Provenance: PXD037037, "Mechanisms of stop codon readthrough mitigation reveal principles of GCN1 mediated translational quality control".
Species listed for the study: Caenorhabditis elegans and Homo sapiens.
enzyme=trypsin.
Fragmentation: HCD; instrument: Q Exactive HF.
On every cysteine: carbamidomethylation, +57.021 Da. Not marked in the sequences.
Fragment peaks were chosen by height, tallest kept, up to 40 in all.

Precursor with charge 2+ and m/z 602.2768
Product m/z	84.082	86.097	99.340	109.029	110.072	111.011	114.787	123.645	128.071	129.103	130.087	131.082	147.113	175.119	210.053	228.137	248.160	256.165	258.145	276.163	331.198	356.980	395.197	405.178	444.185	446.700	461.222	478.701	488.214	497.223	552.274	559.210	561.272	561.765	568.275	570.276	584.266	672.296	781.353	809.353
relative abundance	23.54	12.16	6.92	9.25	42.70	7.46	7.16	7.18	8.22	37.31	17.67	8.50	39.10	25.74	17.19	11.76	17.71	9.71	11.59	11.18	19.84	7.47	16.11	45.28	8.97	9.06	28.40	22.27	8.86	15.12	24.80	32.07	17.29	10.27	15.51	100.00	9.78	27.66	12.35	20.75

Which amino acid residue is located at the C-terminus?
Lysine, K.

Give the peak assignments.
570.276	prec-CH4SO^2
405.178	b7^2
110.072	Imm-H
147.113	y1
129.103	y1-H2O
559.210	b5
672.296	b6
84.082	Imm-K-NH3
478.701	b8^2
809.353	b7
331.198	y3-CH4SO
248.160	y2
130.087	y1-NH3
395.197	y3
781.353	a7
86.097	Imm-L/I
444.185	b4

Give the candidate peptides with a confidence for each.
RDGDDLHM[Oxidation]TK 99%

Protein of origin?
DNaJ domain (Prokaryotic heat shock protein) (dnj-19, O16303, Caenorhabditis elegans), residues 289 to 298.

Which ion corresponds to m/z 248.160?
The identity of the m/z 248.160 peak is y2: the last 2 residues (TK), charge 1+.

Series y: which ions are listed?
y1, y2 and y3.

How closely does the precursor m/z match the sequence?
m/z (calc) = 602.2748; error = +3.4 ppm.